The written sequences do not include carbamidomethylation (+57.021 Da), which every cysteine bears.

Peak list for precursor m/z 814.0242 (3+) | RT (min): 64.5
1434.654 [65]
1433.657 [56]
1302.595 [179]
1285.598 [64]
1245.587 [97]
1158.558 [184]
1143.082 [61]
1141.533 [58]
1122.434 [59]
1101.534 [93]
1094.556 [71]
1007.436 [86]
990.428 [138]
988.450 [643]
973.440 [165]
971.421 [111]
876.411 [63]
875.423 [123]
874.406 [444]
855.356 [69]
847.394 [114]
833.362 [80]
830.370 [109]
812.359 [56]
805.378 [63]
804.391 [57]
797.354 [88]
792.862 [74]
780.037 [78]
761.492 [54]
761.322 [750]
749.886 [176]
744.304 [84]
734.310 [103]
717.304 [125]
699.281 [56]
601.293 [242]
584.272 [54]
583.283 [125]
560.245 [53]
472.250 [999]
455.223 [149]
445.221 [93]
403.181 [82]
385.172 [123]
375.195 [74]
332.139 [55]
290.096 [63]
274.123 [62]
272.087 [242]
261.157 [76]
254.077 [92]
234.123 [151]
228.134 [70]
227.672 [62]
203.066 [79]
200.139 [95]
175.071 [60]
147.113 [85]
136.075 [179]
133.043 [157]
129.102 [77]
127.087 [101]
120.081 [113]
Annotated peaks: 147.113 is y1+, 261.157 is y2+, 375.195 is y3+, 472.250 is y4+, 601.293 is y5+, 761.322 is y6+, 874.406 is y7+, 988.450 is y8+, 1101.534 is y9+, 1158.558 is y10+, 1245.587 is y11+, 1302.595 is y12+, 1433.657 is y13+, 797.354 is y14++, 203.066 is b2+, 290.096 is b3+, 403.181 is b4+, 734.310 is b6+, 847.394 is b7+, 1007.436 is b8+, 129.102 is y1-H2O+, 455.223 is y4-NH3+, 583.283 is y5-H2O+, 584.272 is y5-NH3+, 744.304 is y6-NH3+, 971.421 is y8-NH3+, 1141.533 is y10-NH3+, 1285.598 is y12-NH3+, 272.087 is b3-H2O+, 385.172 is b4-H2O+, 830.370 is b7-NH3+, 175.071 is a2+, 200.139 is int LN-CO, 228.134 is int LN, 274.123 is int LC, 332.139 is int CK[+43.0058], 445.221 is int LCK[+43.0058], 133.043 is immonium C(cam), 1434.654 is y13+ isotope
Putative peptide: DSSLCK[+43.0058]LCMGSGLNLCEPNNK [high, 90%]
Mods: carbamylation on K6; Chemical formula: C96H162N30O36S4; Explained intensity: 73%; From protein: Serotransferrin (TF, P02787); Location: 510-530; Neutral mass: 2439.051 Da

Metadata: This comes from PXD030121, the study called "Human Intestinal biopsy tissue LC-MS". The sample comes from Homo sapiens. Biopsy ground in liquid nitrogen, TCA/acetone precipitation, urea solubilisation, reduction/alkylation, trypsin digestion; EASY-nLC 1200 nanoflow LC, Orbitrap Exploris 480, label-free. Experimental condition: material: colon biopsy tissue; clinical group: severe ulcerative colitis; treatment: none (no infliximab history). Protein cleavage by trypsin. Instrument: Orbitrap Exploris 480, HCD.